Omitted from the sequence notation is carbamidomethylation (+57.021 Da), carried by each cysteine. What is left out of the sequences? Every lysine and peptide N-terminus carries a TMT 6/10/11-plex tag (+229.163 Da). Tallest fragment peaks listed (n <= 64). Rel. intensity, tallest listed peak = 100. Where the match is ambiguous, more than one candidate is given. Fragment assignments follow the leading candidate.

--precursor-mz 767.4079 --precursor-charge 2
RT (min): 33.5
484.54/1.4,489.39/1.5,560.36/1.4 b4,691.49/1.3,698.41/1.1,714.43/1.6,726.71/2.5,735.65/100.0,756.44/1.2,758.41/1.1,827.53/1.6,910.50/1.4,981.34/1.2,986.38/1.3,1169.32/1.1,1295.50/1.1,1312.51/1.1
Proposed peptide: AGMAM(ox)AGQSPVLR, probability 90%
Formula: C61[13C]4H113N18[15N]O19S2
Calculated monoisotopic mass: 1532.8006 Da
Mass error: +0.4 ppm
Bonds covered: 1 of 12
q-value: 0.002
Protein: Polypyrimidine tract-binding protein 1 (PTBP1, P26599)
Protein positions: 173-185
Specificity: one end was not made by the enzyme
Order not shown by the fragments: A1-A4, M5-R13

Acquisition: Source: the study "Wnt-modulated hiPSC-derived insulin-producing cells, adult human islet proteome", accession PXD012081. organism=Homo sapiens. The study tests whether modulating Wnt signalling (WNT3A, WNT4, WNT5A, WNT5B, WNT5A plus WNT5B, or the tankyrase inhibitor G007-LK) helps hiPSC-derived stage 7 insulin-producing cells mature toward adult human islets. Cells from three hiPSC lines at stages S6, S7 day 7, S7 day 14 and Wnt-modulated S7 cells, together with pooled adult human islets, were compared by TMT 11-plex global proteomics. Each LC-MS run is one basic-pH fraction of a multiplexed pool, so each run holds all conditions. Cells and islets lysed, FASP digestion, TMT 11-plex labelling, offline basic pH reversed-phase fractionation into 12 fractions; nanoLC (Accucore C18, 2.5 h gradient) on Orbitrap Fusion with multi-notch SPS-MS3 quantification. Recorded for this sample: run type: fraction series; material: hiPSC-derived pancreatic endocrine cells and adult pancreatic islets (mixed in TMT pool); extract: basic pH reversed-phase peptide fraction. The enzyme used for digestion was trypsin. Instrument and fragmentation method: Orbitrap Fusion, CID. The fragment scans are low resolution (about ±0.5 m/z).